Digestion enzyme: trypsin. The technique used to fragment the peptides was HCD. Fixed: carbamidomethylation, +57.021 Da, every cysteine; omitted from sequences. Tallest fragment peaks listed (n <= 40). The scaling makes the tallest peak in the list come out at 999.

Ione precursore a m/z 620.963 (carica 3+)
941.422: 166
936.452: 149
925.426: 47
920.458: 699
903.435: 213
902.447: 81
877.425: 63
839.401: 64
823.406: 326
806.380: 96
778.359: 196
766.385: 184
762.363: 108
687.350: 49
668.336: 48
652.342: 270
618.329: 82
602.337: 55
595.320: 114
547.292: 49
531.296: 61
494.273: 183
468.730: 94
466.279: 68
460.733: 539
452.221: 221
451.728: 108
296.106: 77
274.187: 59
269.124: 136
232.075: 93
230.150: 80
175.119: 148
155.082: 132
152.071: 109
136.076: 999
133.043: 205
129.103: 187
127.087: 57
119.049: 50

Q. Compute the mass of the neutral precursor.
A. Mass (neutral) 1859.867 Da, computed as (m/z − 1.00728) × 3.

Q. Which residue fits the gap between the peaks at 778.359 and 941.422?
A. The gap comes to 163.063. The residue that fits is tyrosine (Y), residue mass 163.063.

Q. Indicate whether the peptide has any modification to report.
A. Yes, it carries oxidation on M4.

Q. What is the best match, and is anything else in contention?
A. TKAM[Oxidation]VACYPGNGTGYVR
Confidence: 0.99

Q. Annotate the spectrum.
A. 175.119 is y1, 274.187 is y2, 494.273 is y4, 595.320 is y5, 652.342 is y6, 766.385 is y7, 823.406 is y8, 920.458 is y9, 460.733 is y9++, 230.150 is b2, 547.292 is b5, 618.329 is b6, 778.359 is b7, 941.422 is b8, 806.380 is y8-NH3, 902.447 is y9-H2O, 903.435 is y9-NH3, 451.728 is y9-H2O++, 452.221 is y9-NH3++, 877.425 is b8-CH4SO, 127.087 is internal-PG-CO, 155.082 is internal-PG, 232.075 is internal-AC, 269.124 is internal-PGN, 133.043 is immonium C(cam), 136.076 is immonium Y

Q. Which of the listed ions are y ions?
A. y1, y2, y4, y5, y6, y7, y8 and y9.

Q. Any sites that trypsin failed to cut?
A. 1, C-terminal to K2.